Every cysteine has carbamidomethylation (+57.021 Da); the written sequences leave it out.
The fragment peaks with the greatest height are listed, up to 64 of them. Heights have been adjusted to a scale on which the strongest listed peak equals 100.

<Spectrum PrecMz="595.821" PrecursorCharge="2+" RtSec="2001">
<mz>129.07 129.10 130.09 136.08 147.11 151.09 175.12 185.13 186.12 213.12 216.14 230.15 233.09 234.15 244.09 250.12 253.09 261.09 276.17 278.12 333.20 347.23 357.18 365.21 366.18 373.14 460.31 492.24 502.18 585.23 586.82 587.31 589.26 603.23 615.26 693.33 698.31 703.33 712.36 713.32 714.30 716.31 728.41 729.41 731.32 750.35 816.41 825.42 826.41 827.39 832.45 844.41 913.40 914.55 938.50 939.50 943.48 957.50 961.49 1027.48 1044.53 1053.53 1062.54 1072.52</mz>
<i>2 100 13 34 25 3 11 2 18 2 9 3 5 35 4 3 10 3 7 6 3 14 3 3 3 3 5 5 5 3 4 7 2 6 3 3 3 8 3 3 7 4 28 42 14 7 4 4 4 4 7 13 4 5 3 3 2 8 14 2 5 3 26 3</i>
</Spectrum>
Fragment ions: 147.11 [y1 +K], 234.15 [y2 +S], 347.23 [y3 +L], 460.31 [y4 +I], 832.45 [y7 +ENE], 961.49 [y8 +E], 1062.54 [y9 +T], 230.15 [b2 +KT], 731.32 [b6], 844.41 [b7 +I], 957.50 [b8 +L], 1044.53 [b9 +S], 129.10 [y1-H2O], 130.09 [y1-NH3], 216.14 [y2-H2O], 943.48 [y8-H2O], 213.12 [b2-NH3], 713.32 [b6-H2O], 714.30 [b6-NH3], 827.39 [b7-NH3], 703.33 [a6], 816.41 [a7], 586.82 [p-H2O++], 357.18 [internal-NEI], 373.14 [internal-EEN], 502.18 [internal-EENE]
Ranking:
  KTEENEILSK (prob. 99%)
Monoisotopic mass: 1189.6190 Da
Share of listed intensity explained: 56%
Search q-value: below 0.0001
From protein: Ubiquitin carboxyl-terminal hydrolase (101746072, E5EVW1)
Protein positions: 67-76
Residues the ladder does not order: E4-E6
Likely co-fragmented peptide: HDIAATANSYK [z=2] - 253.09 [b2], 366.18 [b3], 825.42 [y8], 938.50 [y9], 1053.53 [y10]

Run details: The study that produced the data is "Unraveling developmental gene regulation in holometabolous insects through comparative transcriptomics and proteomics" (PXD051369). The sample is from Bombyx mori. Experimental condition: material: whole animal; time: egg, freshly laid (white); stage: egg. Proteins were digested with trypsin. MS2 spectra: HCD, acquired on Orbitrap Exploris 480.